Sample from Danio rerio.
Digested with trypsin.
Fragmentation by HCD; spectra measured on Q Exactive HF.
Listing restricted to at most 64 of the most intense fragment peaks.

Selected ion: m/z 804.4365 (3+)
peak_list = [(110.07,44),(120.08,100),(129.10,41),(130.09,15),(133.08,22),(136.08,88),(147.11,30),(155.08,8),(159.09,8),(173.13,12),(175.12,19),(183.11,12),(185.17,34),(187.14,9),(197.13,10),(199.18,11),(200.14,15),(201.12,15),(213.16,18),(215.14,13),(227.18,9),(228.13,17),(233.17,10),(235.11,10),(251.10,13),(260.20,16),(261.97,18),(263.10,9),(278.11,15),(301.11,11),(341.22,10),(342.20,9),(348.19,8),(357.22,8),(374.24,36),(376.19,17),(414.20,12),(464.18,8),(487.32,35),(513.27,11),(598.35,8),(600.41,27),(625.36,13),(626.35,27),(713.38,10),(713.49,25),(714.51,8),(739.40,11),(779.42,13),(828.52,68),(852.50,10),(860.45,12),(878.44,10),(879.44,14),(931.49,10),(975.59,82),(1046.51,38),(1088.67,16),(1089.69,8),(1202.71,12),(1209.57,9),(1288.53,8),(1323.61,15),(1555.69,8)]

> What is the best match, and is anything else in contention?
* LVGDQISFADYNLFDLLLNLK (0.99)

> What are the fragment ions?
120.08 → imm F
129.10 → y1-18
130.09 → y1-17
136.08 → imm Y
147.11 → y1
173.13 → int IS-28
183.11 → int IS-18
185.17 → a2
199.18 → int LL-28
200.14 → int NL-28
201.12 → int IS
213.16 → b2
227.18 → int LL
228.13 → int NL
235.11 → int SF
260.20 → y2
263.10 → int FD
278.11 → int YN
301.11 → int GDQ
341.22 → int LLN
342.20 → int DLL
348.19 → int ISF
357.22 → y3-17
374.24 → y3
376.19 → int LFD
464.18 → int ADYN
487.32 → y4
513.27 → b5
598.35 → a6
600.41 → y5
626.35 → b6
713.38 → b7
713.49 → y6
828.52 → y7
860.45 → b8
931.49 → b9
975.59 → y8
1046.51 → b10
1088.67 → y9
1202.71 → y10
1209.57 → b11
1323.61 → b12

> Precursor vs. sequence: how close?
Error in ppm: +3.8 (calculated m/z 804.4334).

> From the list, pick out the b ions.
b2, b5, b6, b7, b8, b9, b10, b11 and b12.